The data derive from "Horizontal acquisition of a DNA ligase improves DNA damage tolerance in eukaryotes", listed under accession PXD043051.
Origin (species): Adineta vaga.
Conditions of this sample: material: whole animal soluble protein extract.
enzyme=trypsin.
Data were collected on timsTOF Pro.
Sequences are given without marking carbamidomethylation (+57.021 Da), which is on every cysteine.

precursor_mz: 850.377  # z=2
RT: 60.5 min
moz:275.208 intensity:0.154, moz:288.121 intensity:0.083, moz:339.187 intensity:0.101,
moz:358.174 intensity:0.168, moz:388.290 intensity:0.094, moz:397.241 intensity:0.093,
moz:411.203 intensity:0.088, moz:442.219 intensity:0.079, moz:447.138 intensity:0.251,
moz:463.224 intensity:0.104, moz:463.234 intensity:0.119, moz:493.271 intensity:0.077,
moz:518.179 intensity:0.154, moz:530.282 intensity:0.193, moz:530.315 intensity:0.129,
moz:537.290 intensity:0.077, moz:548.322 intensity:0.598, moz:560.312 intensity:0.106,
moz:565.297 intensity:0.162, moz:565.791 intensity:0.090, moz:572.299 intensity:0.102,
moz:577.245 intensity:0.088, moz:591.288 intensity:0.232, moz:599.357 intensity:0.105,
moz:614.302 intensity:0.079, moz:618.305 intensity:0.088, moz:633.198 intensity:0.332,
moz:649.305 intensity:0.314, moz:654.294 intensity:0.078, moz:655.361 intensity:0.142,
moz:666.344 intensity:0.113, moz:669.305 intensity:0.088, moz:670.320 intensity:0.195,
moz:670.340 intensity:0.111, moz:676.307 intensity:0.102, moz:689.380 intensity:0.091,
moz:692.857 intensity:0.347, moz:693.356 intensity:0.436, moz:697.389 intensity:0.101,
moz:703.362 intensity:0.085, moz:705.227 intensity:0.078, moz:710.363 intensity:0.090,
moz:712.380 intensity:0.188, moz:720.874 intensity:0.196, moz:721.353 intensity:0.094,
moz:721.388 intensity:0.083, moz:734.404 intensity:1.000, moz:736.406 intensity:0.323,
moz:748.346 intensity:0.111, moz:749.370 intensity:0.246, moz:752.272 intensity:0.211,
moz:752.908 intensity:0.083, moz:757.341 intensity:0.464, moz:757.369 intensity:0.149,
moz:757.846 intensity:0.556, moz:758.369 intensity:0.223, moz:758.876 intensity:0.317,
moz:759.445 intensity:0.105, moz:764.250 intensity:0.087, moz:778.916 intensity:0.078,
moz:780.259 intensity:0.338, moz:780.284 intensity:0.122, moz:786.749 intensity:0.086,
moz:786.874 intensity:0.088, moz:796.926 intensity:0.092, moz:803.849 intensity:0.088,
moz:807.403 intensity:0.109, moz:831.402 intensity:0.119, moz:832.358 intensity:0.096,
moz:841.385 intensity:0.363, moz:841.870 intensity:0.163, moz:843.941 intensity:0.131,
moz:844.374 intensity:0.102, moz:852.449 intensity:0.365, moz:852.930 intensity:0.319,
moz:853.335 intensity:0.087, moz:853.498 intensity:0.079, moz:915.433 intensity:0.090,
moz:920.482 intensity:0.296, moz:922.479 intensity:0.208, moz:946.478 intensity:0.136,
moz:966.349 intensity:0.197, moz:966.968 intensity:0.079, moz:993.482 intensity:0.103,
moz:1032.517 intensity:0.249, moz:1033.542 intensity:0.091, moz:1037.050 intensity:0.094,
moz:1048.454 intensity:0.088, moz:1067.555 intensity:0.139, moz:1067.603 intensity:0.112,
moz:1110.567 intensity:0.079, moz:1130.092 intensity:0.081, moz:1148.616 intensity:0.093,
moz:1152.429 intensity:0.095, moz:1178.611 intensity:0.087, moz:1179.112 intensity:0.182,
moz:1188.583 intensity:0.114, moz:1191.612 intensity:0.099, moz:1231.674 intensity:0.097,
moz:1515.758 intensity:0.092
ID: GETDDDFWWCIKK
Assignment confidence: confident
Chemical formula: C77H106N18O24S | Theoretical neutral mass: 1698.7348 Da | Matched intensity: 34% | Bonds covered: 10 of 12 | Stretches of unproven order: G1-E2
Fragment matches:
- y2, 275.21
- b3, 288.12
- y3, 388.29
- internal TDDD, 447.14
- b5, 518.18
- y4-H2O, 530.32
- y4, 548.32
- b6, 633.20
- y9 2+, 649.31
- y5, 734.40
- y11-H2O 2+, 748.35
- a7, 752.27
- y11 2+, 757.34
- y11 2+ isotope, 757.85
- b7, 780.26
- p-NH3 2+, 841.87
- y6, 920.48
- b8, 966.35
- y7, 1067.56
- b9, 1152.43